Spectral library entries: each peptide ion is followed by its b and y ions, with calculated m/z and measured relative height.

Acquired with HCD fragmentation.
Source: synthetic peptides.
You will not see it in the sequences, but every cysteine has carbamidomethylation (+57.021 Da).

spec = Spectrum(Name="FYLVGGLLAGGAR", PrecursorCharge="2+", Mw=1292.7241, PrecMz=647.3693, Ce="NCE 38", msms=[(175.119,13,"y1"),(246.156,1,"y2"),(303.178,2,"y3"),(311.139,95,"b2"),(360.199,9,"y4"),(424.223,15,"b3"),(431.236,14,"y5"),(544.320,14,"y6"),(657.404,5,"y7"),(714.426,18,"y8"),(771.447,100,"y9"),(870.516,59,"y10"),(983.600,34,"y11"),(1146.663,2,"y12")])

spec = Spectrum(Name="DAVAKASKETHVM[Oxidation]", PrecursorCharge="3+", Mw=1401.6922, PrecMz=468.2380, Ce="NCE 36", msms=[(166.053,61,"y1"),(187.071,81,"b2"),(265.122,39,"y2"),(286.140,20,"b3"),(357.177,3,"b4"),(380.687,3,"y6^2+"),(402.181,14,"y3"),(424.203,6,"y7^2+"),(459.721,19,"y8^2+"),(501.267,2,"b10^2+"),(503.228,18,"y4"),(523.769,46,"y9^2+"),(556.309,7,"b6"),(559.287,100,"y10^2+"),(569.796,9,"b11^2+"),(608.821,62,"y11^2+"),(619.330,4,"b12^2+"),(632.271,17,"y5"),(643.341,2,"b7"),(644.340,7,"y12^2+"),(760.366,6,"y6"),(847.398,18,"y7"),(918.435,27,"y8"),(1046.530,3,"y9")])

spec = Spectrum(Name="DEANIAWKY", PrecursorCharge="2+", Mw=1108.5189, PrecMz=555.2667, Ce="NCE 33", msms=[(182.081,30,"y1"),(245.077,100,"b2"),(310.176,71,"y2"),(316.114,23,"b3"),(430.157,26,"b4"),(496.255,29,"y3"),(543.241,12,"b5"),(567.293,39,"y4"),(614.278,7,"b6"),(680.377,14,"y5"),(794.420,17,"y6"),(865.457,35,"y7")])

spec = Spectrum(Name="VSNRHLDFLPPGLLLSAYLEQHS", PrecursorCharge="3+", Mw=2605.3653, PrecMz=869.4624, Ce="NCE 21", msms=[(243.109,4,"y2"),(371.167,3,"y3"),(485.249,8,"b8^2+"),(500.210,6,"y4"),(541.791,38,"b9^2+"),(580.801,3,"y10^2+"),(590.317,11,"b10^2+"),(613.294,3,"y5"),(667.354,5,"b12^2+"),(723.896,18,"b13^2+"),(762.906,100,"y14^2+"),(776.357,14,"y6"),(780.438,31,"b14^2+"),(836.980,33,"b15^2+"),(847.394,13,"y7"),(880.496,15,"b16^2+"),(916.015,11,"b17^2+"),(934.427,30,"y8"),(997.547,13,"b18^2+"),(1047.510,15,"y9"),(1054.089,14,"b19^2+"),(1082.574,57,"b9"),(1160.595,7,"y10"),(1182.639,5,"b21^2+"),(1427.753,11,"y13"),(1524.806,11,"y14")])

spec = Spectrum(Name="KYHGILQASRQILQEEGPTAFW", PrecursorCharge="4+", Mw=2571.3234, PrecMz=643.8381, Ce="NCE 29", msms=[(205.097,100,"y1"),(352.166,17,"y2"),(420.740,4,"b7^2+"),(428.239,2,"b11^3+"),(589.328,4,"b15^3+"),(599.330,8,"b5"),(621.303,9,"y5"),(632.343,3,"b16^3+"),(641.854,4,"b11^2+"),(651.350,6,"b17^3+"),(698.396,12,"b12^2+"),(717.383,3,"b19^3+"),(754.938,14,"b13^2+"),(818.968,16,"b14^2+"),(840.473,4,"b7"),(883.489,10,"b15^2+"),(948.010,17,"b16^2+"),(976.521,18,"b17^2+"),(1111.090,7,"b20^2+")])

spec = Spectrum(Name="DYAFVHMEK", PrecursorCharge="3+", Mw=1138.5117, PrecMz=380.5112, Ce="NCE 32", msms=[(147.113,28,"y1"),(272.631,31,"y4^2+"),(276.155,14,"y2"),(279.098,14,"b2"),(322.165,23,"y5^2+"),(395.699,32,"y6^2+"),(407.196,59,"y3"),(431.218,14,"y7^2+"),(497.210,13,"b8^2+"),(544.255,100,"y4"),(643.323,62,"y5"),(733.330,3,"b6"),(790.392,19,"y6"),(861.429,3,"y7")])

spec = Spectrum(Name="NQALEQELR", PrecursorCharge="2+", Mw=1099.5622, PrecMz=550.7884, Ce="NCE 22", msms=[(175.119,7,"y1"),(243.109,77,"b2"),(288.203,7,"y2"),(314.146,39,"b3"),(337.677,1,"y5^2+"),(394.219,1,"y6^2+"),(417.246,7,"y3"),(427.230,13,"b4"),(429.738,1,"y7^2+"),(493.767,9,"y8^2+"),(545.304,18,"y4"),(556.273,5,"b5"),(674.347,42,"y5"),(684.331,2,"b6"),(787.431,51,"y6"),(813.374,2,"b7"),(858.468,100,"y7"),(926.458,2,"b8"),(986.527,1,"y8")])

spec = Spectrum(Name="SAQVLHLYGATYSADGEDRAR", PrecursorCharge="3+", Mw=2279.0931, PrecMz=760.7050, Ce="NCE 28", msms=[(175.119,11,"y1"),(201.632,14,"y3^2+"),(287.135,27,"b3"),(352.178,42,"y6^2+"),(386.203,19,"b4"),(499.287,9,"b5"),(570.257,7,"y10^2+"),(636.346,14,"b6"),(684.811,19,"y13^2+"),(749.430,10,"b7"),(766.342,43,"y14^2+"),(822.884,65,"y15^2+"),(882.415,9,"b17^2+"),(891.414,100,"y16^2+"),(947.956,75,"y17^2+"),(976.444,8,"y9"),(997.490,27,"y18^2+")])